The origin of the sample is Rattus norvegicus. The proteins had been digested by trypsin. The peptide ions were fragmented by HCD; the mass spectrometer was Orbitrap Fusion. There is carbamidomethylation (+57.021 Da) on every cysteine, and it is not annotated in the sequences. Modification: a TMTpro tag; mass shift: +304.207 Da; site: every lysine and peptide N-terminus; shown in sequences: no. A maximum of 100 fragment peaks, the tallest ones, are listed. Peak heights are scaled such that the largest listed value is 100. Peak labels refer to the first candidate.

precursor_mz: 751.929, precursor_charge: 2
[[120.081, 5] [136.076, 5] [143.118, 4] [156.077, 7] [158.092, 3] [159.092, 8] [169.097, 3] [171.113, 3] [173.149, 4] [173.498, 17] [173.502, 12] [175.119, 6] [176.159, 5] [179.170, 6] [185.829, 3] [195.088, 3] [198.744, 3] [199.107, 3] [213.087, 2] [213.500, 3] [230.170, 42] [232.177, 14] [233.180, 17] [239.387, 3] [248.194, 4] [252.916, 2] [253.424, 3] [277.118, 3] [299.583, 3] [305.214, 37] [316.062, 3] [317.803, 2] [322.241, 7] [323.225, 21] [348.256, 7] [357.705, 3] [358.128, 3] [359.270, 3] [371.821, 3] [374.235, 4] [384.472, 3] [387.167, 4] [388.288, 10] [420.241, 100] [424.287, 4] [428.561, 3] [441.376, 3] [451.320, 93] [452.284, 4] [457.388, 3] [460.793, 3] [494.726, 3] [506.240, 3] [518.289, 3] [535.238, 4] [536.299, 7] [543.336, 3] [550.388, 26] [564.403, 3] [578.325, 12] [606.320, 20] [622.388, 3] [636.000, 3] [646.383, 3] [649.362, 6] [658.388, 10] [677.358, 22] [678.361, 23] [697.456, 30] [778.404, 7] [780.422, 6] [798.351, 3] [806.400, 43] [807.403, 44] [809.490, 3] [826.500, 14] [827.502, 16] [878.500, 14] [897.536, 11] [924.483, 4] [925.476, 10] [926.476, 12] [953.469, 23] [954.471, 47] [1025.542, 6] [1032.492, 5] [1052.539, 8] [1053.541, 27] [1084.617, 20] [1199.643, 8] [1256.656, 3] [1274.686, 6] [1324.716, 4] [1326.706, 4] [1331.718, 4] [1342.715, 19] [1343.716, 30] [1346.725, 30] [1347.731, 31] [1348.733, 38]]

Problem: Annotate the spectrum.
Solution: y1 +K (451.320), y2 +V (550.388), y3 +F (697.456), y4 +E (826.500), y5 +A (897.536), b1 +D (420.241), b2 +W (606.320), b3 +A (677.358), b4 +E (806.400), b5 +F (953.469), b6 +V (1052.539), a2 (578.325), a3 (649.362), a4 (778.404), a5 (925.476), int. WAE (387.167), imm(F) (120.081), imm(W) (159.092), cleaved tag (305.214), b4 M+1 (807.403), a5 M+1 (926.476)

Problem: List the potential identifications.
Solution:
#1 DWAEFVK [0.99]

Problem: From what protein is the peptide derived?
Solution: Dynein axonemal light chain 1 (Dnal1, A0A096MJZ0), residues 129 to 135.